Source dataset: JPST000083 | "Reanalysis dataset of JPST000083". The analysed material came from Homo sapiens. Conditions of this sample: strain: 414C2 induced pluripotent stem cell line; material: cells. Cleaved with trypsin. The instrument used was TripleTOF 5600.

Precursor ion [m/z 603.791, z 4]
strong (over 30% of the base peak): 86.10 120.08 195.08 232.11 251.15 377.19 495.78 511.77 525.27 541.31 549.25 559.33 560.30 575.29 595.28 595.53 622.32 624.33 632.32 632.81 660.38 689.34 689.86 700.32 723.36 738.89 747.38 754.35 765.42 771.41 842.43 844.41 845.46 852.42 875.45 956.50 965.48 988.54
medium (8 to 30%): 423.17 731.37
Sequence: NPENHALC[+57.0215]VLNGHNAFVSGSFK
Probability correct: 0.90
Runners-up: n/a
Mods: carbamidomethylation on C8 | Theoretical neutral mass: 2411.1441 Da | Matched intensity: 34% | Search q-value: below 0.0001 | Protein: General transcription factor 3C polypeptide 3 (GTF3C3, Q9Y5Q9) | Organism: Homo sapiens | Precursor neutral mass: 2411.135 Da | Residues whose order the peaks leave open: P2-A6, L7-C8, N11-H13, N14-A15, S18-K22
Labelled peaks:
y5	525.27
immonium L/I	86.10
y7	771.41
y6	624.33
y21^4	575.29
internal PENHA	549.25
y13^2	689.34
y14^2	738.89
y12^2	632.81
y9	956.50
y16^2	875.45